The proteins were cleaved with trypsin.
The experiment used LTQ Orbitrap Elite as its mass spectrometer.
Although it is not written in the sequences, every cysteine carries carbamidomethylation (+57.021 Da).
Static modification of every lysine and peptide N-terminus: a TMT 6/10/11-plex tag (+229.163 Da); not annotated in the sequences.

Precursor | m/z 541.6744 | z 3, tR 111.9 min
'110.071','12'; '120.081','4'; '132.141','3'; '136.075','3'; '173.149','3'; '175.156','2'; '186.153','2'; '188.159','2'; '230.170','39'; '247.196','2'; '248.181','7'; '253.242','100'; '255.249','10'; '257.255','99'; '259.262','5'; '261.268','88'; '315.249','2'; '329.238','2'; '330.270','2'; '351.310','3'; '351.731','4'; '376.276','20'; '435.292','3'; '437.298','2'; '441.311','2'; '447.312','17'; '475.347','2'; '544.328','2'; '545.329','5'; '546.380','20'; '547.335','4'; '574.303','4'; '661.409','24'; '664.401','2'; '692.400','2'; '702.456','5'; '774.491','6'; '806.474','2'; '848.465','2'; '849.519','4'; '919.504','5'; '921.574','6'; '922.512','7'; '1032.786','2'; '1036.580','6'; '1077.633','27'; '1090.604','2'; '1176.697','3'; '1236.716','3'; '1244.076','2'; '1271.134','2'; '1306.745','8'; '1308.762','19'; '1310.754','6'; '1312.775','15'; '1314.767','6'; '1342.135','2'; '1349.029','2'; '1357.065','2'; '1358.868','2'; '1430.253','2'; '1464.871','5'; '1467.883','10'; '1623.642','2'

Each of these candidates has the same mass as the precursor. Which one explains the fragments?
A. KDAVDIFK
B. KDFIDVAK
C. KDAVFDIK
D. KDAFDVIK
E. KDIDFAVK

It's B: KDFIDVAK. The number of matched b and y ions is 5 for A, 11 for B, 5 for C, 5 for D and 8 for E.

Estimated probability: 99%
Fragment annotation:
376.28: y1
447.31: y2
546.38: y3
661.41: y4
774.49: y5
1036.58: y7
702.46: b2
351.73: b2^2+
849.52: b3
1077.63: b5
1176.70: b6
120.08: imm F
230.17: intact tag